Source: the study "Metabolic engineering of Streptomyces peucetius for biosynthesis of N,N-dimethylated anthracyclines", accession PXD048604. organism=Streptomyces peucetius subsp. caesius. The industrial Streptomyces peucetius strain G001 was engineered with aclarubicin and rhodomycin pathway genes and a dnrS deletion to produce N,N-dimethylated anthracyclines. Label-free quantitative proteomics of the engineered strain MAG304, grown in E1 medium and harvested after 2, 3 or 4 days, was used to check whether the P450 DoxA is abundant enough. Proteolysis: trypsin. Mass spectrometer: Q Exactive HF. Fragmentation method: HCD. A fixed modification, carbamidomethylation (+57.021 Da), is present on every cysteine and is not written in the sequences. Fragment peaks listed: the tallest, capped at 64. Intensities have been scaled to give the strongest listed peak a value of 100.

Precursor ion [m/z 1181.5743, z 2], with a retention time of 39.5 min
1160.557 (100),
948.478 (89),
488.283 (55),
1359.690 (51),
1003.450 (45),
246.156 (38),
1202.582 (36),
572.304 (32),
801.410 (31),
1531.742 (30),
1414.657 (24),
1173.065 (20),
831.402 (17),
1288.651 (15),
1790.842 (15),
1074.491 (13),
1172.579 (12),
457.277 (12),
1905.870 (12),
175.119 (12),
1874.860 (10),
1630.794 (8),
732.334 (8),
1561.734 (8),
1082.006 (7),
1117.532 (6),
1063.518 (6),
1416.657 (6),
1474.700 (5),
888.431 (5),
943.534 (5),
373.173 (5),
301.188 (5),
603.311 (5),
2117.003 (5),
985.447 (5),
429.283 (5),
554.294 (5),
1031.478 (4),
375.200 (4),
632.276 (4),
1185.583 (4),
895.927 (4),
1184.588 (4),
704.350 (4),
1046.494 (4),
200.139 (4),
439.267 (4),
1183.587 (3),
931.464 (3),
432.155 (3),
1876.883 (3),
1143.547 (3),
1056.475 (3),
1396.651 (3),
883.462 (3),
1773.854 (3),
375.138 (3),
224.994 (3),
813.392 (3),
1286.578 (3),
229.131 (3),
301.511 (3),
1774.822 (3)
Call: KATGVDCVGDAKPDFPTDLEAR - high
Molecular formula: C100H160N28O36S
Calculated monoisotopic mass: 2361.1271 Da
Mass error: +3.0 ppm
Cleavages seen: 20 of 21
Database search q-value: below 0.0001
Source protein: ABC transporter substrate-binding protein (OGH68_23870, A0ABY6IDD0)
Organism: Streptomyces peucetius
Explained peaks: y1 175.12, b2 200.14, y2-NH3 229.13, y2 246.16, b3 301.19, internal-TGVD 373.17, y3 375.20, a5 429.28, internal-GVDC 432.16, b5-H2O 439.27, b5 457.28, y4 488.28, b6-H2O 554.29, b6 572.30, y5 603.31, y6 704.35, b7 732.33, y7 801.41, b8-H2O 813.39, b8 831.40, b9 888.43, y16(2+) 895.93, y8 948.48, b10-H2O 985.45, b10 1003.45, y19(2+) 1031.48, a11 1046.49, b11-H2O 1056.48, y9 1063.52, b11 1074.49, y20(2+) 1082.01, y21(2+) 1117.53, y10 1160.56, parent-H2O(2+) 1172.58, parent-NH3(2+) 1173.07, b12 1202.58, y11 1288.65, y12 1359.69, b14-H2O 1396.65, b14 1414.66, y14 1531.74, b15 1561.73, y15 1630.79, y16 1790.84, b18 1874.86, y17 1905.87, b20 2117.00